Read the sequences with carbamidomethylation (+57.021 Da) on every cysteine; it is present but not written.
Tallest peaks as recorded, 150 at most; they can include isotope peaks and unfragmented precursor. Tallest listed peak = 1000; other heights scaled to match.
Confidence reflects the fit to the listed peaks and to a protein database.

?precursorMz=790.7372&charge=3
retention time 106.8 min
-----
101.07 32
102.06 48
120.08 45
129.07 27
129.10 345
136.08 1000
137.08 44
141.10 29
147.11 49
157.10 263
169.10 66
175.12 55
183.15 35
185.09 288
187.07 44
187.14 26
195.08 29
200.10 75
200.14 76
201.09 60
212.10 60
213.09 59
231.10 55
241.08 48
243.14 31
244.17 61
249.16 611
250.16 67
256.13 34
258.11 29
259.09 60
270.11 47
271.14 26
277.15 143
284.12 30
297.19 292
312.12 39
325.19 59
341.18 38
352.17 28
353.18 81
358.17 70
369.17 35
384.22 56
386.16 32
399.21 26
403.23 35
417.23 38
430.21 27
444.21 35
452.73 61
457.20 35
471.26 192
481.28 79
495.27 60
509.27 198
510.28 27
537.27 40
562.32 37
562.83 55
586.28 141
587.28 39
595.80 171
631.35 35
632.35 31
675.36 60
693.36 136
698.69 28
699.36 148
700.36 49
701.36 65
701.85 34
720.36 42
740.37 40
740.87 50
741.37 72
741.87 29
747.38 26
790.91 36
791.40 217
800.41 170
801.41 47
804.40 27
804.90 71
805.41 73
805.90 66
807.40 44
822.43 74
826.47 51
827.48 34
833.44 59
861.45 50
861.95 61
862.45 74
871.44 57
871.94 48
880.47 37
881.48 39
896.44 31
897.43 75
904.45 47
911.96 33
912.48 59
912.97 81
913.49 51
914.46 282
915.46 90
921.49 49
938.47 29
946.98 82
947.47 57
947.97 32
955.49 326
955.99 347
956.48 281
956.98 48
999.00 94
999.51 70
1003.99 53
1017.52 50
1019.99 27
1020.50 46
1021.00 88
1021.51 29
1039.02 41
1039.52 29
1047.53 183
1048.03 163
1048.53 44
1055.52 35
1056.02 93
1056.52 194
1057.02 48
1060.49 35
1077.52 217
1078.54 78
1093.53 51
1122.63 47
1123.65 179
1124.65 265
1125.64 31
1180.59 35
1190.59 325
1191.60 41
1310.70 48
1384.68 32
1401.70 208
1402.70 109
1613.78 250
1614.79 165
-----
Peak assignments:
mz,ion
147.11,y1 +K
358.17,y4 +N[Ammonia-loss]GG
471.26,y5 +L
586.28,y6 +D
699.36,y7 +L
800.41,y8 +T
914.46,y9 +N
1077.52,y10 +Y
1190.59,y11 +L
595.80,y11^2
1401.70,y13 +PN
701.36,y13^2
1613.78,y15 +PD
807.40,y15^2
871.44,y16^2 +K
955.49,y18^2 +PA
999.00,y19^2 +S
1047.53,y20^2 +P
698.69,y20^3
277.15,b2 +YL
1180.59,b11
1055.52,b19^2
129.10,y1-H2O
243.14,y3-H2O
341.18,y7-H2O^2
896.44,y9-H2O
897.43,y9-NH3
1060.49,y10-NH3
1384.68,y13-NH3
946.98,y18-NH3^2
1039.02,y20-NH3^2
720.36,b13-NH3^2
249.16,a2
141.10,PA-CO internal
157.10,PS-CO internal
169.10,PA internal
185.09,PS internal
200.14,AK internal
212.10,PN internal
213.09,PD internal
256.13,SPA internal
297.19,PAK internal
325.19,PNL internal
353.18,PSPA internal
384.22,SPAK internal
481.28,PSPAK internal
509.27,PAKPD internal
537.27,PDPNL internal
136.08,imm(Y)
137.08,imm(Y) iso1
250.16,a2 iso1
510.28,PAKPD internal iso1
587.28,y6 iso1
701.85,y13^2 iso1
801.41,y8 iso1
871.94,y16^2 iso1
915.46,y9 iso1
955.99,y18^2 iso1
956.48,y18^2 iso2
956.98,y18^2 iso3
1039.52,y20-NH3^2 iso1
1048.03,y20^2 iso1
1048.53,y20^2 iso2
1191.60,y11 iso1
1402.70,y13 iso1
1614.79,y15 iso1
Top candidate: YLPSPAKPDPNLYNTLDLN[Ammonia-loss]GGK 0.70
Precursor neutral mass: 2369.190 Da

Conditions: This one is from Mus musculus. Digested with trypsin.